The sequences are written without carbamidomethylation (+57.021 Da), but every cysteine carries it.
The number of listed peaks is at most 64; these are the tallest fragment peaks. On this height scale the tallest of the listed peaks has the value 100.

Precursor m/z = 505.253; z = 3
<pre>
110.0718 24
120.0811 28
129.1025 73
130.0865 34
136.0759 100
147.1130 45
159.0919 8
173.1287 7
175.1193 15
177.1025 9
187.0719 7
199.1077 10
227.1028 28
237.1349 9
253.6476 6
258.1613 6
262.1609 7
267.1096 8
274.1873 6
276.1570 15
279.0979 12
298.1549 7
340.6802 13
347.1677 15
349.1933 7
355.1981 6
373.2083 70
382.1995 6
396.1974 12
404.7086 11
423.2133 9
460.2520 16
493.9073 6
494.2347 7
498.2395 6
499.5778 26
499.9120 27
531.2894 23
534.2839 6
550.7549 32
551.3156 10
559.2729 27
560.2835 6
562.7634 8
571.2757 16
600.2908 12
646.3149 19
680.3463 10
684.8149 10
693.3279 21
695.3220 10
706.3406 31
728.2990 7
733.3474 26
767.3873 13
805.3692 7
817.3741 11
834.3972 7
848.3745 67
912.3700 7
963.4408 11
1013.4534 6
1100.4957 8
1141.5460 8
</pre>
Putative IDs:
#1 KWVHEQFGEPEK [0.99]
Cleavages seen: 10 of 11
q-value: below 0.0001
Protein match: Pyocin immunity protein (GPY51_13235, A0A6L9JPS9)
Position in protein: 92-103
Species: Photorhabdus laumondii
Stretches of unproven order: G8-E9
Peak labels: imm H at 110.0718; imm F at 120.0811; y1-18 at 129.1025; y1-17 at 130.0865; y1 at 147.1130; imm W at 159.0919; internal-GE at 187.0719; internal-EP-28 at 199.1077; internal-EP at 227.1028; internal-VH at 237.1349; internal-HE at 267.1096; y2 at 276.1570; b2-17 at 298.1549; b5^2+ at 340.6802; y3-18 at 355.1981; y3 at 373.2083; b6-17^2+ at 396.1974; b6^2+ at 404.7086; internal-WVH at 423.2133; internal-VHEQ at 494.2347; b8-17^2+ at 498.2395; precursor-17^3+ at 499.5778; precursor-17^3+ iso1 at 499.9120; b4-17 at 534.2839; y9^2+ at 550.7549; y5 at 559.2729; y5 iso1 at 560.2835; b9-17^2+ at 562.7634; b9^2+ at 571.2757; y10^2+ at 600.2908; b5 at 680.3463; y11-17^2+ at 684.8149; y11^2+ at 693.3279; y6 at 706.3406; y7-17 at 817.3741; y7 at 834.3972; y8 at 963.4408; y9 at 1100.4957; b9 at 1141.5460

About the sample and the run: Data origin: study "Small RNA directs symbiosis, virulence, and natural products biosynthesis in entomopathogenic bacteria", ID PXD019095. The analysed material came from Photorhabdus laumondii. The digest was prepared with trypsin. Instrument of acquisition: Q Exactive.